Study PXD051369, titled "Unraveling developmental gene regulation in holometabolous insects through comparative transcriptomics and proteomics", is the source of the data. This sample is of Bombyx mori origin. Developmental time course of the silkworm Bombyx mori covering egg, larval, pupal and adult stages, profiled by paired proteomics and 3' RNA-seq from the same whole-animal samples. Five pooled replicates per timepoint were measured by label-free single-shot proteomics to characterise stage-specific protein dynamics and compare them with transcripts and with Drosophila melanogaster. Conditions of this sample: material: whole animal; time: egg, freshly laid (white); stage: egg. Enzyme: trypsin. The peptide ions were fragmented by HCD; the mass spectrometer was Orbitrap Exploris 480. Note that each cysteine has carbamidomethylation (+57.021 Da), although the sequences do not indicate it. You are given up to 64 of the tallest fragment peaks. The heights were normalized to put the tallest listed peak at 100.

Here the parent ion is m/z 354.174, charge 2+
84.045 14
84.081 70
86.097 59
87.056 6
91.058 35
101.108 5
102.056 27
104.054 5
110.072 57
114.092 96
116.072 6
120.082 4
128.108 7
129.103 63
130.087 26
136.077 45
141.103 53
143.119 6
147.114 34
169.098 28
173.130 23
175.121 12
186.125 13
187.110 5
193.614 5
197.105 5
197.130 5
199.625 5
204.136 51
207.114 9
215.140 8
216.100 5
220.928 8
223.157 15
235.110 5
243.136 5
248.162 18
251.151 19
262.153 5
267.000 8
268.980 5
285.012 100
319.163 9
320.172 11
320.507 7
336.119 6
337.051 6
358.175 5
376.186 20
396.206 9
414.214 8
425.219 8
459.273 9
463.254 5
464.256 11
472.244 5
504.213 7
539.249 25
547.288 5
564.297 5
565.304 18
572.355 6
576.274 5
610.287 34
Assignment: PAYGDGK (99%)
Modified residues: none
Calculated mass: 706.3286 Da
Bonds covered: 6 of 6
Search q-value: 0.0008
Measured neutral mass: 706.333 Da
Order taken from the database: none
Peak identities: 84.081 [K-NH3 immonium], 101.108 [K immonium], 129.103 [y1-H2O], 130.087 [y1-NH3], 136.077 [Y immonium], 141.103 [a2], 147.114 [y1], 169.098 [b2], 186.125 [y2-H2O], 187.110 [y2-NH3], 204.136 [y2], 319.163 [y3], 336.119 [YGD internal], 358.175 [y4-H2O], 376.186 [y4], 504.213 [b5], 539.249 [y5], 610.287 [y6]